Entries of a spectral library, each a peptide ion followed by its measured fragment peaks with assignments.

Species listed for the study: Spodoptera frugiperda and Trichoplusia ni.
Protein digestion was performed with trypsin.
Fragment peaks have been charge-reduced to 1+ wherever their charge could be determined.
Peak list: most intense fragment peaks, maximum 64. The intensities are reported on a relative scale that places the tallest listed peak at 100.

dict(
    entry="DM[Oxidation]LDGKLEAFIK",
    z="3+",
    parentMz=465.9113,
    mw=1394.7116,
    peaks=[(182.045, 100), (1020.572, 81, "y9"), (120.081, 80, "immonium F"), (905.545, 75, "y8"), (720.430, 73, "y6"), (129.103, 68, "y1-H2O"), (607.345, 64, "y5"), (532.286, 62), (147.113, 61, "y1"), (433.220, 49), (1133.662, 45, "y10"), (263.069, 42, "b2"), (130.087, 36, "y1-NH3"), (679.359, 33), (478.304, 33, "y4"), (171.077, 27), (719.381, 26), (1331.722, 24), (794.498, 23), (199.072, 22, "b2-CH4SO"), (1313.710, 21), (651.361, 20), (762.368, 20), (647.421, 19), (136.076, 18), (504.293, 18), (433.085, 18), (260.197, 17, "y2"), (244.166, 16), (186.124, 16, "GK internal"), (571.315, 14), (246.043, 9), (235.108, 9), (432.902, 9), (700.351, 9), (588.339, 8), (196.145, 8), (178.208, 8), (414.236, 8, "LDGK internal"), (361.028, 8), (243.135, 8, "LE internal"), (219.113, 7, "AF internal"), (358.208, 7), (175.119, 7), (312.155, 7, "b3-CH4SO"), (689.398, 7), (201.124, 6), (761.391, 6), (301.153, 6, "DGK internal"), (257.141, 6), (283.140, 6), (181.061, 6), (471.296, 6), (457.278, 6), (649.290, 6), (874.470, 6), (461.239, 6, "LEAF internal"), (727.400, 6), (350.678, 6), (331.232, 6), (1020.564, 6), (594.294, 5), (289.132, 5), (120.072, 5)]
)
Confidence: confident, 99%

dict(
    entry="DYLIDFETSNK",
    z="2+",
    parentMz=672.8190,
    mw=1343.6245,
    peaks=[(840.378, 100, "y7"), (1841.822, 99), (251.103, 64, "a2"), (853.879, 64), (279.098, 64, "b2"), (953.467, 58, "y8"), (136.076, 55, "immonium Y"), (839.889, 54), (1564.685, 44), (935.421, 39), (854.393, 38), (129.102, 37, "y1-H2O"), (147.113, 30, "y1"), (392.180, 29, "b3"), (1435.641, 27), (310.176, 26), (1635.730, 24), (130.086, 24, "y1-NH3"), (1066.549, 15, "y9"), (944.429, 13), (725.345, 11, "y6"), (954.446, 11), (789.418, 11), (568.366, 10), (1085.450, 10), (348.189, 10, "y3"), (243.134, 9), (120.081, 9, "immonium F"), (912.893, 9), (804.374, 9), (591.593, 8), (355.073, 7), (412.255, 7), (361.607, 7), (397.852, 7), (389.242, 7), (449.239, 7, "y4"), (249.159, 7), (221.438, 7), (272.174, 7), (261.159, 6, "y2"), (142.918, 6), (140.843, 6), (127.643, 5)]
)
Confidence: confident, 99%

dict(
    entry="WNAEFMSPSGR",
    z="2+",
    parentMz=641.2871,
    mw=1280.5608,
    peaks=[(981.447, 100, "y9"), (781.367, 85, "y7"), (910.410, 55, "y8"), (159.092, 44, "immonium W"), (503.258, 44, "y5"), (634.298, 40, "y6"), (1095.490, 39, "y10"), (284.103, 34, "b2-NH3"), (416.225, 24, "y4"), (301.130, 24, "b2"), (214.098, 17), (824.441, 15), (1171.610, 12), (372.167, 11, "b3"), (456.189, 11), (933.445, 10), (170.060, 10), (330.110, 9), (484.183, 9, "b4-NH3"), (310.120, 8), (753.402, 8), (355.141, 8, "b3-NH3"), (485.249, 8, "y5-H2O"), (120.081, 7, "immonium F"), (399.199, 7, "y4-NH3"), (175.119, 7, "y1"), (733.357, 7), (439.162, 6), (937.531, 6), (1005.553, 6), (338.114, 6), (178.235, 5), (745.363, 5), (130.065, 5), (190.068, 5), (1078.468, 5, "y10-NH3"), (132.080, 5), (1171.626, 5), (332.106, 5), (187.086, 4), (722.876, 4), (173.092, 4), (320.661, 4), (327.146, 4), (501.208, 4, "b4"), (186.088, 4, "NA internal"), (315.130, 4, "NAE internal"), (201.085, 3), (938.522, 2), (136.076, 2), (862.409, 2), (1084.597, 2), (892.395, 2, "y8-H2O"), (1106.469, 2), (624.257, 2), (250.119, 2), (679.369, 2), (459.154, 2), (486.227, 2, "y5-NH3"), (319.173, 2, "y3"), (155.082, 2), (277.086, 2), (1136.504, 2), (374.216, 2)]
)
Confidence: confident, 99%

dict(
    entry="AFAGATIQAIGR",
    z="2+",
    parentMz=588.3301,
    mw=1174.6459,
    peaks=[(957.548, 100, "y10"), (886.513, 85, "y9"), (902.402, 76), (474.220, 67), (191.118, 61, "a2"), (758.465, 55, "y7"), (246.127, 54), (1426.733, 54), (544.323, 42, "y5"), (219.114, 40, "b2"), (120.081, 38, "immonium F"), (173.129, 38), (762.393, 37), (201.124, 28), (867.474, 25), (175.119, 25, "y1"), (344.145, 23), (657.414, 22, "y6"), (1339.710, 21), (762.905, 20), (223.108, 20), (730.417, 16), (572.291, 14), (905.442, 14), (262.142, 14), (1023.573, 13), (288.205, 13), (346.156, 12), (976.485, 12), (416.262, 12, "y4"), (232.142, 12, "y2"), (272.161, 12), (601.374, 12), (178.236, 10), (829.497, 10, "y8"), (868.489, 7, "y9-H2O"), (136.076, 7), (687.315, 7), (904.418, 7), (1124.605, 7), (143.082, 7), (246.182, 6), (129.102, 6), (242.151, 6, "IQ internal"), (147.113, 6), (227.177, 5), (606.333, 5), (753.404, 5), (474.283, 5), (197.128, 5), (434.239, 5), (200.104, 5, "QA internal"), (229.101, 5), (644.345, 5), (468.082, 4), (760.452, 4), (443.214, 4), (283.140, 4), (276.132, 4), (185.093, 4), (676.654, 4), (312.949, 4), (232.459, 4), (159.092, 4)]
)
Confidence: confident, 99%